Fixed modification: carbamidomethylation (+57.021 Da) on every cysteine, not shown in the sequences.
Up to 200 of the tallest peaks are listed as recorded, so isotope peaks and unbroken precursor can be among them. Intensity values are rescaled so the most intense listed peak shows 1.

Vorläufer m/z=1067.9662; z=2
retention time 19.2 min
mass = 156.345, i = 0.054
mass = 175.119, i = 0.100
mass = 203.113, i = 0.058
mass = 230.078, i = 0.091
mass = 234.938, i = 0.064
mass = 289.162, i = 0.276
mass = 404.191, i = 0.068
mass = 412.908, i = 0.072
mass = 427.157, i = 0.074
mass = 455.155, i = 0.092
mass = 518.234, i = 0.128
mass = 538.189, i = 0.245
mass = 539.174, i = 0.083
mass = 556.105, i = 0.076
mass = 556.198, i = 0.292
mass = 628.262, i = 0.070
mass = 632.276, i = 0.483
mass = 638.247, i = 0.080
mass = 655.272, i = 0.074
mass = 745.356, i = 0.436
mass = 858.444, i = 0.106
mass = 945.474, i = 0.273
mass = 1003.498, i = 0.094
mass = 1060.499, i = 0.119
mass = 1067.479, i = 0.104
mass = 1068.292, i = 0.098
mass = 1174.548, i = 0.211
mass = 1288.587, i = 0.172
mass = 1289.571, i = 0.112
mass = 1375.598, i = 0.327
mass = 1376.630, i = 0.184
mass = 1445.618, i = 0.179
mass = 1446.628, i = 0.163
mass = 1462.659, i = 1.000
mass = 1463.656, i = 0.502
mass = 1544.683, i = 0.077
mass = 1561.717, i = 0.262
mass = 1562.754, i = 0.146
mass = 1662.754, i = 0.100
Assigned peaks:
m/z 175.119: y1
m/z 230.078: internal ND
m/z 289.162: y2
m/z 404.191: y3
m/z 455.155: b4-H2O
m/z 518.234: y4
m/z 556.198: b5-H2O
m/z 632.276: y5
m/z 655.272: b6-H2O
m/z 745.356: y6
m/z 858.444: y7
m/z 945.474: y8
m/z 1060.499: y9
m/z 1174.548: y10
m/z 1288.587: y11
m/z 1375.598: y12
m/z 1445.618: y13-NH3
m/z 1446.628: y13-NH3 isotope
m/z 1462.659: y13
m/z 1463.656: y13 isotope
m/z 1544.683: y14-NH3
m/z 1561.717: y14
m/z 1662.754: y15
Possible peptides:
* ENDNTVSSNNDSIINNDNR	0.99
Mods: none; Molecular formula: C81H131N29O39; Theoretical neutral mass: 2133.9159 Da; Precursor mass error: +0.9 ppm; Stretches of unproven order: E1-N4

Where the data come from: Sample conditions: organism: Plasmodium falciparum; strain: NF54; extract: streptavidin pull-down of biotinylated proteins; method: nanoLC-MS/MS Orbitrap Exploris 480 DDA positive mode. Cleavage enzyme: trypsin. Peptides were fragmented with HCD.